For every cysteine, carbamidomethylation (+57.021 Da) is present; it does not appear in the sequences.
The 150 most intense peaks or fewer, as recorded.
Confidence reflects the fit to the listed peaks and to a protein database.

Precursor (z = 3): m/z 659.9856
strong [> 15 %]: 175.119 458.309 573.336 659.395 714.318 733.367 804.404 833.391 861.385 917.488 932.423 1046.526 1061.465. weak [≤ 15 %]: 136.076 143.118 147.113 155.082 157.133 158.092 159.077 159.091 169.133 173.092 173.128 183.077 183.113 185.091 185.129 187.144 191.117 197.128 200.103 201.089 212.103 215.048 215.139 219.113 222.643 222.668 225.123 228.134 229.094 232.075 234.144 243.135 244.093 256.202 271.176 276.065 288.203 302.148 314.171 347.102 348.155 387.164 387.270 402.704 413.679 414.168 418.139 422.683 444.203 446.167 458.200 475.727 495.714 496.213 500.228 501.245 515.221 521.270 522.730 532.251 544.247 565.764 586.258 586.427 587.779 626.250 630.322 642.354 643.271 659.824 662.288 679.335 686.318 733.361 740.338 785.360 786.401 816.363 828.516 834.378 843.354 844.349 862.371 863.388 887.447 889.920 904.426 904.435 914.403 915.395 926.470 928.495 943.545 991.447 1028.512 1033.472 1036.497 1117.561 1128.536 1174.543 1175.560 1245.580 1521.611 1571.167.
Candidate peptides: {"AQDRDQFAELACDAVLR": "99%"}
Modified residues: only the fixed ones; Chemical formula: C82H132N26O29S; Error: -1.2 ppm; Backbone bonds with an ion: 13 of 16; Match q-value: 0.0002; Source protein: CCT-beta (BJF96_g10268, A0A2J8BNP5); Location: 170-186; Organism: Verticillium dahliae; Order taken from the database: A1-Q2, D3-D5
Assigned peaks: y7 804.404, y6 733.367, b9 1061.465, y4 458.309, y8 917.488, a7 833.391, y5 573.336, b8 932.423, b6 714.318, b7 861.385, y9 1046.526, y1 175.119, y2 288.203, a9 1033.472, internal ACD 347.102, internal AE 201.089, y3 387.270, internal EL-CO 215.139, a8 904.426, b5 586.258, y10 1117.561, b11 1245.580, b2 200.103, internal FAE 348.155, b7-NH3^2+ 422.683, internal CD 276.065, y2-NH3 271.176, internal QD 244.093, a6 686.318, internal FA-CO 191.117, internal FA 219.113, internal LA-CO 157.133, internal AE-CO 173.092, b10 1174.543, y9-H2O 1028.512, y1-NH3 158.092, b2-NH3 183.077, internal EL 243.135, internal AEL 314.171, y15^2+ 889.920, b8-NH3^2+ 458.200, b8-NH3 915.395, internal AC 232.075, b8-H2O 914.403, internal ACDA 418.139, internal QDRD 515.221, b10^2+ 587.779, internal LA 185.129, internal DRD 387.164, y7^2+ 402.704, internal EL-H2O 225.123

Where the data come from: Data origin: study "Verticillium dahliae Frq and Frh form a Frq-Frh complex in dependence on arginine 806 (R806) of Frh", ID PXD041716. In terms of species, the sample is from Verticillium dahliae JR2. The study tests whether the clock proteins Frq and Frh of the plant pathogenic fungus Verticillium dahliae form a complex, and whether this depends on arginine 806 of Frh. GFP pull-downs from strains expressing Frh-GFP or Frh(R806H)-GFP were compared with a wild-type control carrying free GFP, in three biological replicates. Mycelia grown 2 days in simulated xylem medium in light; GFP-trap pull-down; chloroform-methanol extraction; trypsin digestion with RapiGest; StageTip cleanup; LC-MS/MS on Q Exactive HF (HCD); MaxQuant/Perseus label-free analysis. The proteins underwent trypsin digestion. The instrument in this experiment was Q Exactive HF. Where isotope peaks gave a fragment's charge, it was converted to its singly charged m/z.